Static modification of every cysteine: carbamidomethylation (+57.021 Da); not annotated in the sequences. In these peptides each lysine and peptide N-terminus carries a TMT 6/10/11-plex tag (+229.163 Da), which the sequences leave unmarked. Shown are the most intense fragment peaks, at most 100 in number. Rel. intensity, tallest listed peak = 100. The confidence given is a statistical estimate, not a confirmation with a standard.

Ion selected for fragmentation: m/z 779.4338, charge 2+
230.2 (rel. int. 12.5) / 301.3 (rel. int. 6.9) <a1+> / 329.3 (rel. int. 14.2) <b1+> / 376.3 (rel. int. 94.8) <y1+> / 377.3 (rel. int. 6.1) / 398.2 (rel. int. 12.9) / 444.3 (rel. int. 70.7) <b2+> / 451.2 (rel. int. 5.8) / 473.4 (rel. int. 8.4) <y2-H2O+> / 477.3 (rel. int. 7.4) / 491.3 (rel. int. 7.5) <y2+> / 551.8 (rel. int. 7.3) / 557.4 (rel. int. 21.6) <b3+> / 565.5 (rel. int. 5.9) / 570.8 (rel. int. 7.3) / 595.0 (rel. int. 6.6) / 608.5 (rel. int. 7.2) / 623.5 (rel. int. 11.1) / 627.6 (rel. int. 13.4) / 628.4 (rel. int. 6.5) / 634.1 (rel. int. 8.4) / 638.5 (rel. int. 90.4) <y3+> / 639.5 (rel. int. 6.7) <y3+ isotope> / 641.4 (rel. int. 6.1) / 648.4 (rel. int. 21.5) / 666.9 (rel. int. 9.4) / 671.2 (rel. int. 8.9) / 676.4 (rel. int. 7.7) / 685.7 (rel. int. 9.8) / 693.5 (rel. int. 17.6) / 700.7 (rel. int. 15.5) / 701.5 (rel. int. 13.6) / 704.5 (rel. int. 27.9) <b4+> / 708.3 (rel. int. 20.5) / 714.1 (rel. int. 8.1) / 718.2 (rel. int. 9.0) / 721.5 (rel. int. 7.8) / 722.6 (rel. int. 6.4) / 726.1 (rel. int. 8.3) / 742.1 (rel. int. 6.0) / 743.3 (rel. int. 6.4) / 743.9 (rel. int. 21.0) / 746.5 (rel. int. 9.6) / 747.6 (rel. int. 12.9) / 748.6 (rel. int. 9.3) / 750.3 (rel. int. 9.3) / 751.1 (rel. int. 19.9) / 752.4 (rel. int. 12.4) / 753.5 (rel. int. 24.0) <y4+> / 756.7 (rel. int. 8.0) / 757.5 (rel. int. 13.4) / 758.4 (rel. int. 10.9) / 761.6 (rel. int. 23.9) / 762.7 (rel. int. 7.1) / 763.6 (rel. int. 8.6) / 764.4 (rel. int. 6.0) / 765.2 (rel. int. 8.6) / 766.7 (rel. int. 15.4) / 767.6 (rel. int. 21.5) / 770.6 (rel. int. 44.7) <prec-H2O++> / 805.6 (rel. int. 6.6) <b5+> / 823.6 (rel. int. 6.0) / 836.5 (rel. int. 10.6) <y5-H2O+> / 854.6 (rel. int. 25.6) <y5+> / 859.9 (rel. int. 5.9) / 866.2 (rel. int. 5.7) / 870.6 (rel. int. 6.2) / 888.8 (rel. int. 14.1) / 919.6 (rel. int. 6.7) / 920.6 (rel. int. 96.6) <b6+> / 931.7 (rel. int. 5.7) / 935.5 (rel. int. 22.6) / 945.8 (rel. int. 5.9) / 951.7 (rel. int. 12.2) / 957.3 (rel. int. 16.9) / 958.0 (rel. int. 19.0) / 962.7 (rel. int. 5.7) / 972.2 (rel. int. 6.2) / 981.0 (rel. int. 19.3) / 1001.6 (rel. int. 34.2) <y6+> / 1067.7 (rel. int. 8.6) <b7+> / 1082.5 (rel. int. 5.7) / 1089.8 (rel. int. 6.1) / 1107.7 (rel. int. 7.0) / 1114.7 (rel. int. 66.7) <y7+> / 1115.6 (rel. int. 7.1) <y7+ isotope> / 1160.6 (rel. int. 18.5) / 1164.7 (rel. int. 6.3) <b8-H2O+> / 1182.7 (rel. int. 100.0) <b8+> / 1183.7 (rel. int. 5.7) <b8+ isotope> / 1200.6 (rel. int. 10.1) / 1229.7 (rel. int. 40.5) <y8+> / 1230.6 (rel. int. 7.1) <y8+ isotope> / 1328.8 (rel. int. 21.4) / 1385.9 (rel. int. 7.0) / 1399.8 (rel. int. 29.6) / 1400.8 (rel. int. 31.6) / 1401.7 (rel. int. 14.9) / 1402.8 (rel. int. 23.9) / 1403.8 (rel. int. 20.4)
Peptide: VN(+0.98)LFTDFDK
Estimated confidence: 99%
Formula: C67[13C]8H114N12[15N]2O21
Precursor mass error: +2.5 ppm
Bonds covered: 8 of 8
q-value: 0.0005
Source protein: Eukaryotic translation initiation factor 3 subunit B (EIF3B, P55884)
Residues: 263-271
Observed mass: 1556.853 Da
Residues whose order the peaks leave open: none

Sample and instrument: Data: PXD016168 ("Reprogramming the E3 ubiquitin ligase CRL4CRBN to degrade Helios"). The origin of the sample is Homo sapiens. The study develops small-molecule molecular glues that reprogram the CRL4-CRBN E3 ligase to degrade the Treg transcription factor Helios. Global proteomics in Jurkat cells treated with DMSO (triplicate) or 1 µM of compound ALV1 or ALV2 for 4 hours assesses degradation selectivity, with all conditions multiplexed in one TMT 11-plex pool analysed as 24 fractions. Experimental condition: run type: fraction series; strain: Jurkat; material: cells; health: T-cell acute lymphoblastic leukemia cell line; time: 4 hours; tmt channels: vehicle (DMSO) x3, ALV1 1 µM, ALV2 1 µM; fraction: 14. The protease used was trypsin. The mass spectrometer used was Orbitrap Fusion Lumos, with CID as the fragmentation method. Fragment tolerance: 0.5 m/z.